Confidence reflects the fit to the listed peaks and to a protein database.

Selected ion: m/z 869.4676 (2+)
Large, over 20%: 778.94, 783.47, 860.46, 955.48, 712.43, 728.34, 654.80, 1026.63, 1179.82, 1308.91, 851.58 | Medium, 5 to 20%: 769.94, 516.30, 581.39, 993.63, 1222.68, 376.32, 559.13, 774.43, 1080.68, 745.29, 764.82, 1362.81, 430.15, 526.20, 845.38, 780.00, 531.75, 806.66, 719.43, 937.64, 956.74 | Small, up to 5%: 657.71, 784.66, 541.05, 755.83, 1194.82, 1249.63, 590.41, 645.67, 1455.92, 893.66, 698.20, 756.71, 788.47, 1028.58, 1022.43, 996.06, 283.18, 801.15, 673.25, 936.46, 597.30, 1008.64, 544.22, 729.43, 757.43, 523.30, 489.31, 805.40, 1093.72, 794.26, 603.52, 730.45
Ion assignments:
y2 +TY: 283.18
y3 +F: 430.15
y4 +E: 559.13
y6 +SV: 745.29
y8 +PL: 955.48
y9 +A: 1026.63
y11 +PV: 1222.68
b3 +[+229.1629]-ANT: 516.30
b5 +PV: 712.43
b6 +A: 783.47
b8 +PL: 993.63
b9 +S: 1080.68
b10 +V: 1179.82
b11 +E: 1308.91
b12 +F: 1455.92
y6-NH3: 728.34
parent-H2O++: 860.46
y6-NH3 isotope: 729.43
b6 isotope: 784.66
Peptide matches: {"[+229.1629]-ANTPVAPLSVEFTY": "near certain"}
Modifications: a TMT 6/10/11-plex tag on the N-terminus | Theoretical neutral mass: 1736.9188 Da | Share of listed intensity explained: 50% | Source protein: Transmembrane 9 superfamily member (PAPYR_2327, A0ABQ8UQ47) | Precursor neutral mass: 1736.921 Da | Order taken from the database: A1-T3, P4-V5, P7-L8, T13-Y14

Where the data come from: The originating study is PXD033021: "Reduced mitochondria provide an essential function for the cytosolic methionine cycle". organism=Paratrimastix pyriformis. Recorded for this sample: material: cells; tmt channels: differential centrifugation subcellular fractions (LOPIT). Protease used: trypsin. Fragmentation was carried out by CID, with Orbitrap Fusion as the instrument. The fragment scans are low resolution (about ±0.5 m/z).